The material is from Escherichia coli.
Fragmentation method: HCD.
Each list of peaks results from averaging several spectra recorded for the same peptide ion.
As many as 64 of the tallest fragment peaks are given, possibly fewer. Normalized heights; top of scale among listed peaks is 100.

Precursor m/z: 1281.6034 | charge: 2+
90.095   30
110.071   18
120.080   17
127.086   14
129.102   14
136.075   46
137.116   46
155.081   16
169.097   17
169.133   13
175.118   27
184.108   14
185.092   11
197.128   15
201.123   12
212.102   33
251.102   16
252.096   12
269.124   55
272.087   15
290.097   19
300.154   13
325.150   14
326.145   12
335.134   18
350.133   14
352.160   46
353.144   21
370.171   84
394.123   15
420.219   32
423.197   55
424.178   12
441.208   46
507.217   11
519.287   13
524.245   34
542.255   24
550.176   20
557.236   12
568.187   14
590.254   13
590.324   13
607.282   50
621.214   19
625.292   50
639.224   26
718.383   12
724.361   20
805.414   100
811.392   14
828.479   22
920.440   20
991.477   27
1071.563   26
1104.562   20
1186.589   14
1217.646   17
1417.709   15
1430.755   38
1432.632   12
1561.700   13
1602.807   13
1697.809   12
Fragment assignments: Imm-Y at 136.075, b(3)-18 at 272.087, b(3) at 290.097, b(5)-18 at 550.176, b(5) at 568.187, b(6)-18 at 621.214, b(6) at 639.224, y(8) at 828.479, y(10) at 1071.563, y(11) at 1186.589, y(14) at 1561.700, y(15) at 1697.809
Candidate: SSDYDAIIK(+8.01)EMDDNEGSLTLATR(+10.01) - 0.90
Chemical formula: C93[13C]12H170N22[15N]6O43S; Intensity explained: 16%; Cleavages seen: 8 of 22; Source protein: Bifunctional purine biosynthesis protein PurH (purH, P15639); Residues whose order the peaks leave open: S1-D3, Y4-D5, E10-D12, N14-E15, G16-R23